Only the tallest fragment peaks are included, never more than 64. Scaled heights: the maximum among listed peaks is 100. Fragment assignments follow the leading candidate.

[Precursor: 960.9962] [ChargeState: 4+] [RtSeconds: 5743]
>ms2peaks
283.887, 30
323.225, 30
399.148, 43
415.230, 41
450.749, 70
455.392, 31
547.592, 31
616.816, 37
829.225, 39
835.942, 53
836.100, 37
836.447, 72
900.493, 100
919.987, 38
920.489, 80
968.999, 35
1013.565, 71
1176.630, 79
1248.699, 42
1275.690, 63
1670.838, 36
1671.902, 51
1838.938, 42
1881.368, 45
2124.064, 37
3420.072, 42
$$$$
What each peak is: y16++ = 835.942 | y18 = 1838.938 | y18++ = 919.987 | b8++ = 415.230 | b9 = 900.493 | b9++ = 450.749 | b10 = 1013.565 | b11 = 1176.630 | b12 = 1275.690 | y19-NH3++ = 968.999 | int PADD = 399.148 | y16++ iso1 = 836.447 | y18++ iso1 = 920.489
Possible identities:
* RGSITSVQAIYVPADDLTDPAPATAFAHLDATTVLSR (60%)
Neutral mass: 3839.956 Da

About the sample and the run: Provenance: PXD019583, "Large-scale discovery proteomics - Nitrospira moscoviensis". Origin (species): Nitrospira moscoviensis. Recorded for this sample: run type: fraction series; strain: M-1; genome: NZ_CP011801.1; material: cells; medium: NOB mineral salts medium with nitrite; setting: membrane bioreactor, steady state; extract: soluble protein fraction, high pH reversed-phase fractionated; fraction: high pH fraction 2. The digesting enzyme was trypsin. The peptides were measured on Q Exactive.